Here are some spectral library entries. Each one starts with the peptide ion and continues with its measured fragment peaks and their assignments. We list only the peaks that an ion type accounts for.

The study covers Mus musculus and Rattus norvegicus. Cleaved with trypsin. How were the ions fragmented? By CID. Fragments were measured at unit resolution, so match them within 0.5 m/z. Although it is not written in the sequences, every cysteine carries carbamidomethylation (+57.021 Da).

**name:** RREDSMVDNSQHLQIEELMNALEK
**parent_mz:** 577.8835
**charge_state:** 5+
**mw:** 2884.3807
389.24   0.034 y3
409.82   0.030 y7 2+
460.31   0.034 y4
604.18   0.301 b15 3+
647.18   0.248 b16 3+
690.24   1.000 b17 3+
705.43   0.222 y6
706.55   0.054 y6 13C
727.91   0.395 b18 3+
818.57   0.036 y7
947.54   0.033 y8
1034.71   0.031 b17 2+
END
Estimated probability: 0.99